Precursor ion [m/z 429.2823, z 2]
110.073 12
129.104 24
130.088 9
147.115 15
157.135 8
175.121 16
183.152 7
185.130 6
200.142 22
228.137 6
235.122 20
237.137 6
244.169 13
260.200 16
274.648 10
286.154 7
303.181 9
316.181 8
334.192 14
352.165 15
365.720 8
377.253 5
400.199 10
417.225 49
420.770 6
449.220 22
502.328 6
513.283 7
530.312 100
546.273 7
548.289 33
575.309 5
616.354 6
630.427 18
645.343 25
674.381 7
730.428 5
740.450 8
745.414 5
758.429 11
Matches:
1) NLKLELK, probability 0.95
Formula: C39H72N10O11
Precursor mass error: +13.8 ppm
Explained intensity: 21%
Cleavages seen: 4 of 6
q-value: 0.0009
Precursor neutral mass: 856.550 Da
Stretches of unproven order: N1-L2, L4-E5
Interpreted peaks: 129.104 [y1-H2O+], 130.088 [y1-NH3+], 147.115 [y1+], 200.142 [a2+], 228.137 [b2+], 260.200 [y2+], 420.770 [parent-NH3++], 502.328 [y4+], 630.427 [y5+]

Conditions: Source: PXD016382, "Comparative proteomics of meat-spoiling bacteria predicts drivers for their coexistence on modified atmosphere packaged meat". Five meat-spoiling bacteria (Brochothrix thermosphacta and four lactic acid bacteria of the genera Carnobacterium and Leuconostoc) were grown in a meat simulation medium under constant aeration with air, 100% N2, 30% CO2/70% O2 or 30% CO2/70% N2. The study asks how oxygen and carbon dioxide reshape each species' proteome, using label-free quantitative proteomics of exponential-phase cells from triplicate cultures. Enzymatic digestion was performed using trypsin. The spectra come from Q Exactive HF-X, and fragmentation was by HCD.